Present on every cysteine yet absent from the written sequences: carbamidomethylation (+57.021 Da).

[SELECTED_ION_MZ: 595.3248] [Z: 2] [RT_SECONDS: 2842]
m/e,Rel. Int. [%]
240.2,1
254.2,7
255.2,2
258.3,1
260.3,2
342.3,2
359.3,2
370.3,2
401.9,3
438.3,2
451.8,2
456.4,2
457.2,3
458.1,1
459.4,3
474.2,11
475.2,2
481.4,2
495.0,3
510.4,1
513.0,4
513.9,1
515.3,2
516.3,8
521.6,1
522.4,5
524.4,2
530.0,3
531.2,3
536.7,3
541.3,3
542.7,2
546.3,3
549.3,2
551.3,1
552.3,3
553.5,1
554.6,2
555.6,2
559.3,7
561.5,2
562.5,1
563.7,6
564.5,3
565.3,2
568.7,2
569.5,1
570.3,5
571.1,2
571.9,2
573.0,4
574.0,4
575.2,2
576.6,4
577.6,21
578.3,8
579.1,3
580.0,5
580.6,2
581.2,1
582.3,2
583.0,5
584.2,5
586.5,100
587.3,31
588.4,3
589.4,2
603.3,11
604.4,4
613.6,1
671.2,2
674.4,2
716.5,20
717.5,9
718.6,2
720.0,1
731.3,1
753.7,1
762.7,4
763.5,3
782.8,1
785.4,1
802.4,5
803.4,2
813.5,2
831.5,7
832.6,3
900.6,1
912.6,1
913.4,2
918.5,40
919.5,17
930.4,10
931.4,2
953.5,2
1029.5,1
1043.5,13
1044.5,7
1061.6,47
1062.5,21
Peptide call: KE[+14.0157]SDLSGAQIK
Probability: 90%
Modified residues: methylation on E2 | Precursor mass error: +0.0 ppm | Matched intensity: 63% | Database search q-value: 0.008 | From protein: Lamin-B1 (Lmnb1, P14733) | Observed mass: 1188.635 Da | Residues whose order the peaks leave open: none
Matched peaks:
precursor-H2O^2+	586.5
y10	1061.6
y9	918.5
y10 M+1	1062.5
y7	716.5
y9 M+1	919.5
b10	1043.5
y6	603.3
b4	474.2
b9	930.4
y7 M+1	717.5
y5	516.3
a5	559.3
b2-H2O	254.2
y8	831.5
b8	802.4
b5-NH3	570.3
y6 M+1	604.4
b4-NH3	457.2
y8 M+1	832.6
y4	459.4
y10^2+	531.2
b9-NH3	913.4
b9 M+1	931.4
b4 M+1	475.2
y2	260.3
b6	674.4
b8 M+1	803.4
b4-NH3 M+1	458.1

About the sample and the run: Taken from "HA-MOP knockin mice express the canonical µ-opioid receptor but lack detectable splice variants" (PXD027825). The biological source of the sample is Mus musculus. Experimental condition: material: brain HA immunoprecipitate, HA-MOP gel band; genotype: HA-MOP knock-in (HA-tagged Oprm1); treatment: etonitazene; dose: 30 µg/kg i.p; time: 30 min; extract: anti-HA immunoprecipitation, in-gel tryptic digest. Protein digestion was performed with trypsin. The measurements used LTQ Orbitrap Velos as the mass spectrometer and CID for fragmentation. Fragment m/z values are accurate only to about 0.5.